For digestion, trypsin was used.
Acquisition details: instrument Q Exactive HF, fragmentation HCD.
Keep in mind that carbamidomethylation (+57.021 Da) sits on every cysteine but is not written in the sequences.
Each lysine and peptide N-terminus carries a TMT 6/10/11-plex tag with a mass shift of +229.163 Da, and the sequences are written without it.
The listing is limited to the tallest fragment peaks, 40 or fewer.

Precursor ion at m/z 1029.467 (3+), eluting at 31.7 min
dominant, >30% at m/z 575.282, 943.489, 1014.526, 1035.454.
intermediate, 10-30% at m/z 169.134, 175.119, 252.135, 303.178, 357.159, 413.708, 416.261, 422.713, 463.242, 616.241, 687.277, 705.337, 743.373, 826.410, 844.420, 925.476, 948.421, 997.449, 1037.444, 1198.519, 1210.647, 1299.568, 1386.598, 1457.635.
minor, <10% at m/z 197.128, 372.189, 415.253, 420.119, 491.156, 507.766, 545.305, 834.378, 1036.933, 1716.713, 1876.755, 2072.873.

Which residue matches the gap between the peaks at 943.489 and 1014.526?
The gap is 71.037, which matches alanine (A), residue mass 71.037.

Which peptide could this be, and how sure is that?
NACPATVAPVCGSDASTYSNECELQR (almost certain)

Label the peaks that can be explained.
169.134 int PV-CO
175.119 y1+
197.128 int PV
303.178 y2+
357.159 int PVC
415.253 b2+
416.261 y3+
420.119 int CGSD
491.156 int SNEC
545.305 y4+
575.282 b3+
616.241 int PVCGSD
705.337 y5+
743.373 b5+
826.410 b6-H2O+
834.378 y6+
844.420 b6+
925.476 b7-H2O+
943.489 b7+
948.421 y7+
1014.526 b8+
1035.454 y8+
1036.933 y18++
1198.519 y9+
1210.647 b10+
1299.568 y10+
1386.598 y11+
1457.635 y12+
1716.713 y15+
1876.755 y16+
2072.873 y18+